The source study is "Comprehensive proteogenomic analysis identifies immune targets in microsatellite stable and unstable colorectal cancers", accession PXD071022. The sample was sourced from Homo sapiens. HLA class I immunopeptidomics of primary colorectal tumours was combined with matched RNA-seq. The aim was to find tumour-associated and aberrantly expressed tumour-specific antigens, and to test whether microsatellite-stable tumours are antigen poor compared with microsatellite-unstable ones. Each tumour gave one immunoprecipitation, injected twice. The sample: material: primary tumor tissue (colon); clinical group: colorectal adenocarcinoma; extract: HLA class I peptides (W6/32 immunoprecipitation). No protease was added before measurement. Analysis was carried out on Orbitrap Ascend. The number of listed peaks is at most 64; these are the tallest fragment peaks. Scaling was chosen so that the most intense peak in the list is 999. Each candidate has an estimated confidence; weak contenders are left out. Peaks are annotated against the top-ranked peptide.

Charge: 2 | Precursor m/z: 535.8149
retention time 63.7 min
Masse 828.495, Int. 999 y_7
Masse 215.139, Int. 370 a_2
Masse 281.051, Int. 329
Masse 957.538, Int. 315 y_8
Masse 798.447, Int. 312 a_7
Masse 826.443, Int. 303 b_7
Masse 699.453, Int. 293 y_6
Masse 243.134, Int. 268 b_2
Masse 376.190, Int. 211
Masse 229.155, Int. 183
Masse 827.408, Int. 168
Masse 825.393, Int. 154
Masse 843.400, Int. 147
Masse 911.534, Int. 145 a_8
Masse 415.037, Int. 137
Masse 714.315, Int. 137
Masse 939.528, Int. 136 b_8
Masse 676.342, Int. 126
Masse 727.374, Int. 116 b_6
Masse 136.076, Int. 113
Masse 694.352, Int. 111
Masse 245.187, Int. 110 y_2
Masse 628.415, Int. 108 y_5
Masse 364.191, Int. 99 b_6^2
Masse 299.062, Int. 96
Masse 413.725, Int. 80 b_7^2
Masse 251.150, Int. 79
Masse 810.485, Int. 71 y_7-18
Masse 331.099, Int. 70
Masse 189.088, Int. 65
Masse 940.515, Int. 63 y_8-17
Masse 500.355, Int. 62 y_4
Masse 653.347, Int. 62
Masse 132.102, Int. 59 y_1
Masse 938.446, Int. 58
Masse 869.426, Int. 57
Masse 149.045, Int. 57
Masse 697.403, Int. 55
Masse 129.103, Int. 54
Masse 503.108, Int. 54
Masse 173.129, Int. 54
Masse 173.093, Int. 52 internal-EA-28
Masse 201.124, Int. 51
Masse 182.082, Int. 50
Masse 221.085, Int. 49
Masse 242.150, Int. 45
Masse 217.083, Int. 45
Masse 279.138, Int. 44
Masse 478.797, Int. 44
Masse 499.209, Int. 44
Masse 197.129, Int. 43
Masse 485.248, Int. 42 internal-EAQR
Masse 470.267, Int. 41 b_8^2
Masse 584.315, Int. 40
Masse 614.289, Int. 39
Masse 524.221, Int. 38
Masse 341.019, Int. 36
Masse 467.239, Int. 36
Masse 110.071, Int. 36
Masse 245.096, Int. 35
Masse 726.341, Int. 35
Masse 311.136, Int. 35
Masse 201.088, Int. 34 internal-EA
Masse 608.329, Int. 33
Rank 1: LEEAQRVIL, 99%
Modifications: none; Mass error: +1.9 ppm; Matched intensity: 55%; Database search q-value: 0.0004; Protein: Collagen alpha-3(VI) chain (COL6A3, P12111); Protein positions: 2752-2760; Organism: Homo sapiens